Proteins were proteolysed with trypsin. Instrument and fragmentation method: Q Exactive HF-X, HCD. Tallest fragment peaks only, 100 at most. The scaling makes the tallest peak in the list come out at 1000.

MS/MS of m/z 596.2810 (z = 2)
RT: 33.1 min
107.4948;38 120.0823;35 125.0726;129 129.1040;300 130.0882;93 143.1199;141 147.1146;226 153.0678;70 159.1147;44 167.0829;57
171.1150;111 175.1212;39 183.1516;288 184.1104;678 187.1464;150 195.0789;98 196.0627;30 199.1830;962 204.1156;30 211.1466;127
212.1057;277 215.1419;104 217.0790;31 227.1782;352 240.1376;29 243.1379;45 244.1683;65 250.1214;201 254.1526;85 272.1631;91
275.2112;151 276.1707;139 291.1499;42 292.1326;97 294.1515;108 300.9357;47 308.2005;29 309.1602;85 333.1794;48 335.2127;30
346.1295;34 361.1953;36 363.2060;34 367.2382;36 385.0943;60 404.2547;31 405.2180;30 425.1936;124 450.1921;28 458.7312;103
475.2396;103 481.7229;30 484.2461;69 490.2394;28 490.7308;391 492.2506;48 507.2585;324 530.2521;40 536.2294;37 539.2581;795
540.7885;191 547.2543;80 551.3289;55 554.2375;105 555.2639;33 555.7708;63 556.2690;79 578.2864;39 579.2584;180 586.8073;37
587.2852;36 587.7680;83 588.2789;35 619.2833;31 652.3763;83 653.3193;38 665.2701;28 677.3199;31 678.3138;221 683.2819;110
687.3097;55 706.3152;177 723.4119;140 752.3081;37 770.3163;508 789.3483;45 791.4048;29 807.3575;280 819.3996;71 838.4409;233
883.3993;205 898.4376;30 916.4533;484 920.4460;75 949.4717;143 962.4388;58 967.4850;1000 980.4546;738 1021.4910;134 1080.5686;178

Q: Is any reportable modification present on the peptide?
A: Modified: yes (oxidation on M9).

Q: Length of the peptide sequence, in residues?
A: 10 amino acid residues.

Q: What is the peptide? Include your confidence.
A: NPPISEEMM(ox)K
Probability: 95%

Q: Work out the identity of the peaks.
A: 129.1040 y1-H2O, 130.0882 y1-NH3, 147.1146 y1, 184.1104 a2, 195.0789 b2-NH3, 212.1057 b2, 291.1499 b3-H2O, 292.1326 b3-NH3, 294.1515 y2, 308.2005 int. PPI, 309.1602 b3, 346.1295 int. SEE, 361.1953 y3-CH4SO, 405.2180 b4-NH3, 425.1936 y3, 458.7312 y8-CH4SO++, 481.7229 y8-H2O++, 490.2394 y4-CH4SO, 490.7308 y8++, 492.2506 b5-NH3, 507.2585 y9-CH4SO++, 530.2521 y9-H2O++, 536.2294 y4-H2O, 539.2581 y9++, 554.2375 y4, 556.2690 int. PISEE, 587.7680 precursor-NH3++, 619.2833 y5-CH4SO, 653.3193 int. PPISEE, 665.2701 y5-H2O, 683.2819 y5, 687.3097 int. PISEEM, 706.3152 y6-CH4SO, 752.3081 y6-H2O, 770.3163 y6, 819.3996 y7-CH4SO, 883.3993 y7, 916.4533 y8-CH4SO, 962.4388 y8-H2O, 980.4546 y8

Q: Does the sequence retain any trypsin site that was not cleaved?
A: There are none.

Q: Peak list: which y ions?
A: y1, y2, y3, y4, y5, y6, y7, y8 and y9.